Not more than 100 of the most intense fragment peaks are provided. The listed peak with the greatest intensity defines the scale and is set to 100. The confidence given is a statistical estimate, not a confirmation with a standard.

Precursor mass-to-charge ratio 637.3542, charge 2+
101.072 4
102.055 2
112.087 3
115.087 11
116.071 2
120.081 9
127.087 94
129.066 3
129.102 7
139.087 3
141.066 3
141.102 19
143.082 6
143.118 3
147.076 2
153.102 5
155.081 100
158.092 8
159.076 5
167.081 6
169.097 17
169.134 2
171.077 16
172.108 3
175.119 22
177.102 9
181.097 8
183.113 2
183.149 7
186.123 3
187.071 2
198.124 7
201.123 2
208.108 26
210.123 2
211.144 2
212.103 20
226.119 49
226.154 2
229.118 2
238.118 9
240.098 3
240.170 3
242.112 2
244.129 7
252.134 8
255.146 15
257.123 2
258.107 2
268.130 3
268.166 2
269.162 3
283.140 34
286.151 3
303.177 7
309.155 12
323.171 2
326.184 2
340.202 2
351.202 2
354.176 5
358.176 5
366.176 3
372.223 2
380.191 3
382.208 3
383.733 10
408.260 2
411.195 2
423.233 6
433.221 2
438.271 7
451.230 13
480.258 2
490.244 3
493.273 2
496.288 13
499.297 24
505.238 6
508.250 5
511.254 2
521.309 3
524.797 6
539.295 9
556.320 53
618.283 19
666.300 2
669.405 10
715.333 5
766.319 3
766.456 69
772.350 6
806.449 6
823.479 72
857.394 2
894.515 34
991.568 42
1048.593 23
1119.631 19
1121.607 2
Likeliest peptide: GPQPQLVQ[Deamidated]HLR (95%)
Calculated monoisotopic mass: 1272.6939 Da; Precursor mass error: -0.0 ppm; Intensity explained: 51%; From protein: Hemicentin-2 (HMCN2, Q8NDA2); Residues: 4591-4601; Taxon: Homo sapiens; Residues the ladder does not order: G1-P2, L6-L10
Marked peaks: 101.07 = immonium Q, 112.09 = immonium R-NH3, 127.09 = a2, 155.08 = b2, 158.09 = y1-NH3, 175.12 = y1, 198.12 = int. PQ-CO, 201.12 = int. VQ[Deamidated]-CO, 226.12 = int. PQ, 229.12 = int. VQ[Deamidated], 255.15 = a3, 283.14 = b3, 323.17 = int. PQP, 354.18 = int. QPQ, 366.18 = int. VQ[Deamidated]H, 380.19 = b4, 383.73 = y6(2+), 438.27 = int. PQLV, 451.23 = int. PQPQ, 480.26 = a5, 490.24 = b5-H2O, 496.29 = y8(2+), 508.25 = b5, 766.46 = y6, 894.52 = y7, 991.57 = y8, 1119.63 = y9

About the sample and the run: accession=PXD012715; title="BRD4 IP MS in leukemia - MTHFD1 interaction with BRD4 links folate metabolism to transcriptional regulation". Biological source: Homo sapiens. The proteins were cleaved with trypsin. Spectra were acquired by HCD fragmentation; the instrument was Q Exactive.